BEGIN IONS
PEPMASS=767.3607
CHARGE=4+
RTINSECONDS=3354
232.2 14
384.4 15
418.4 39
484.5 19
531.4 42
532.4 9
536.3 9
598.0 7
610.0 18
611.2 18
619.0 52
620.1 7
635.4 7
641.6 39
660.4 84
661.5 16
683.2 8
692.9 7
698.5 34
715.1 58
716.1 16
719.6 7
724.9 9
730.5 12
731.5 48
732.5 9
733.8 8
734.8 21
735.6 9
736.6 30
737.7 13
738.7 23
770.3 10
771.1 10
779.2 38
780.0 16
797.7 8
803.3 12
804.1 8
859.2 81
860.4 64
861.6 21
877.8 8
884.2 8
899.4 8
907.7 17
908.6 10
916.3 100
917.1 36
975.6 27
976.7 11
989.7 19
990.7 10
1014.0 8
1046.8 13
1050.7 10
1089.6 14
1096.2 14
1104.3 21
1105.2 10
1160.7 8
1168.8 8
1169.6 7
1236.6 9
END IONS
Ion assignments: y2+ 232.2 | y6++ 384.4 | b1+ 418.4 | y8++ 484.5 | b2+ 531.4 | b2+ M+1 532.4 | y10++ 598.0 | y15+++ 611.2 | b8++ 619.0 | y11++ 641.6 | b3+ 660.4 | b3+ M+1 661.5 | y12++ 715.1 | b4+ 731.5 | b4+ M+1 732.5 | y18+++ 736.6 | y13++ 779.2 | y20+++ 803.3 | y14++ 859.2 | y15++ 916.3 | b6+ 975.6 | b6+ M+1 976.7 | y16++ 989.7 | y17++ 1046.8 | b15++ 1050.7 | b7+ 1089.6 | y18++ 1104.3 | y19++ 1168.8 | b8+ 1236.6
Peptide: (+304.21)-LIEAEDNM(+15.99)NC(+57.02)QM(+15.99)SNITVTYRDGR, 0.99
Modifications: an iTRAQ 8-plex tag on the N-terminus, oxidation on M8, carbamidomethylation on C10 and oxidation on M12
Backbone bonds with an ion: 16 of 22
Protein match: Small nuclear ribonucleoprotein Sm D3 (Snrpd3, A0ABK0L1P4)
Protein positions: 99-121
Measured neutral mass: 3065.414 Da
Stretches of unproven order: N14-I15, T16-V17, T18-D21, G22-R23

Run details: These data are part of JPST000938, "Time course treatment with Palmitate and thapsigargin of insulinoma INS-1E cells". Species of origin: Rattus rattus. The sample: material: INS-1E insulinoma cells; strain: INS-1E. The protease here was trypsin. Spectra were acquired by CID fragmentation; the instrument was LTQ Orbitrap Velos. Fragment tolerance: 0.5 m/z.